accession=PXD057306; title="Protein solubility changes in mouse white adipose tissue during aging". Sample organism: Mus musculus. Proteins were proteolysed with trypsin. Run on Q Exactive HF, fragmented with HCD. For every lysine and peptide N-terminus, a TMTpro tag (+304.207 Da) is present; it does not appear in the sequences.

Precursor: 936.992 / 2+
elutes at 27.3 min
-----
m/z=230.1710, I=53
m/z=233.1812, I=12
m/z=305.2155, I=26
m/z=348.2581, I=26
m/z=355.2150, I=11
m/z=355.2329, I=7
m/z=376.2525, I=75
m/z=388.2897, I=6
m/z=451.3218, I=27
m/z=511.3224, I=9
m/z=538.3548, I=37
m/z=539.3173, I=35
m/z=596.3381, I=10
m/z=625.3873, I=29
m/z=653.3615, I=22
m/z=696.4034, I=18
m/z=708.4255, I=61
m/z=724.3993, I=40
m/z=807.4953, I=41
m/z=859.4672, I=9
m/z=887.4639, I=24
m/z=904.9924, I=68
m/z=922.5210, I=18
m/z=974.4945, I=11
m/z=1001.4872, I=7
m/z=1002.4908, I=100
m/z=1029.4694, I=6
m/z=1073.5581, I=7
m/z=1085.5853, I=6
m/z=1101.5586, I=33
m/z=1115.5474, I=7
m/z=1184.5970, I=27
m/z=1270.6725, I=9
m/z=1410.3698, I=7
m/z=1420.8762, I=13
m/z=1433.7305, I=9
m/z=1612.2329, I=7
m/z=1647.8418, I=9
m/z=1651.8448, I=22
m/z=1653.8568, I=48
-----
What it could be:
1. AYGGAYDVM[Oxidation]SSK, probability 0.99
Modifications: oxidation on M9 | Formula: C70[13C]14H131N15[15N]4O26S | Bond coverage: 11 of 11 | Protein match: Propionyl-CoA carboxylase beta chain, mitochondrial (Pccb, Q99MN9) | Residues: 436-447 | Organism: Mus musculus
Assigned peaks:
-----
m/z=230.1710, I=53 ?
m/z=233.1812, I=12 ?
m/z=305.2155, I=26 intact tag
m/z=348.2581, I=26 a1
m/z=355.2150, I=11 ?
m/z=355.2329, I=7 ?
m/z=376.2525, I=75 b1
m/z=388.2897, I=6 ?
m/z=451.3218, I=27 y1
m/z=511.3224, I=9 a2
m/z=538.3548, I=37 y2
m/z=539.3173, I=35 b2
m/z=596.3381, I=10 b3
m/z=625.3873, I=29 y3
m/z=653.3615, I=22 b4
m/z=696.4034, I=18 a5
m/z=708.4255, I=61 y4-CH4SO
m/z=724.3993, I=40 b5
m/z=807.4953, I=41 y5-CH4SO
m/z=859.4672, I=9 a6
m/z=887.4639, I=24 b6
m/z=904.9924, I=68 precursor-CH4SO(2+)
m/z=922.5210, I=18 y6-CH4SO
m/z=974.4945, I=11 a7
m/z=1001.4872, I=7 ?
m/z=1002.4908, I=100 b7
m/z=1029.4694, I=6 ?
m/z=1073.5581, I=7 a8
m/z=1085.5853, I=6 y7-CH4SO
m/z=1101.5586, I=33 b8
m/z=1115.5474, I=7 ?
m/z=1184.5970, I=27 b9-CH4SO
m/z=1270.6725, I=9 y10-CH4SO
m/z=1410.3698, I=7 ?
m/z=1420.8762, I=13 ?
m/z=1433.7305, I=9 y11-CH4SO
m/z=1612.2329, I=7 ?
m/z=1647.8418, I=9 ?
m/z=1651.8448, I=22 ?
m/z=1653.8568, I=48 ?
-----